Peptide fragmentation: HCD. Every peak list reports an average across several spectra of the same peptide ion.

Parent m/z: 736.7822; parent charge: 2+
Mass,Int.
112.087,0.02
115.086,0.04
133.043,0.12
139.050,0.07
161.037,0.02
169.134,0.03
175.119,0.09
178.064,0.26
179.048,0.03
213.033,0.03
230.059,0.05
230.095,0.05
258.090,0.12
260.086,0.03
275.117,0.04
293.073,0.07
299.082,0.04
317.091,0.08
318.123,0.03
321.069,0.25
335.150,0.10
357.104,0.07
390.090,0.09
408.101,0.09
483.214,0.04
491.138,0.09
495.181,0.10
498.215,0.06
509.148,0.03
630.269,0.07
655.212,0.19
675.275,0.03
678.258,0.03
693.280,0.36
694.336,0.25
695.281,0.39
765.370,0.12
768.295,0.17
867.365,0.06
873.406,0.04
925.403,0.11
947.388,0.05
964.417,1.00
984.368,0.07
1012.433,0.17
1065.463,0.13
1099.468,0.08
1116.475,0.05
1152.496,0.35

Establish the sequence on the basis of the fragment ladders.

Precursor m/z 736.7822 at 2+ works out to 1471.550 Da neutral mass.

y series, reading in from the C-terminus, initial value water plus a proton (19.018):
y1 175.119: +156.101 = R
y(n) 335.150: +160.031 = maybe C + G; order not shown
y(n) 495.181: +160.031 = maybe C + G; order not shown
y(n) 655.212: +160.031 = maybe C + G; order not shown
y(n) 768.295: +113.083 = L/I
y(n) 867.365: +99.070 = V
y(n) 964.417: +97.052 = P
y(n) 1065.463: +101.046 = T
y(n) 1152.496: +87.033 = S
Subtracting the last y ion from MH+: 320.06 = an open gap

With a proton (1.007) as the starting point, the b ladder from the N-terminus reads:
b(n) 321.069: +320.062 = an open gap
b(n) 408.101: +87.032 = S
b(n) 509.148: +101.047 = T

Putting the steps together: [320.062]STPVL[160.031][160.031][160.031]R. This is not a full sequence. Read L as L or I.

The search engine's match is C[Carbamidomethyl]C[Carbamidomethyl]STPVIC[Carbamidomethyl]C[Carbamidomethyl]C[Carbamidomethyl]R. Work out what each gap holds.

320.062 = C[Carbamidomethyl]C[Carbamidomethyl] (calculated 320.061)
160.031 = C[Carbamidomethyl] (calculated 160.031)
160.031 = C[Carbamidomethyl] (calculated 160.031)
160.031 = C[Carbamidomethyl] (calculated 160.031)
The peptide's calculated mass is 1471.550 Da.

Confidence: 0.99
Assignments:
964.417 y7
1152.496 y9
321.069 b2
655.212 y4
768.295 y5
1065.463 y8
133.043 a1
335.150 y2
495.181 y3
390.090 b3-H2O
175.119 y1
491.138 b4-H2O
408.101 b3
630.269 internal PVIC[Carbamidomethyl]C[Carbamidomethyl]
293.073 a2
867.365 y6
947.388 y7-NH3
318.123 y2-NH3
509.148 b4
112.087 imm. R-NH3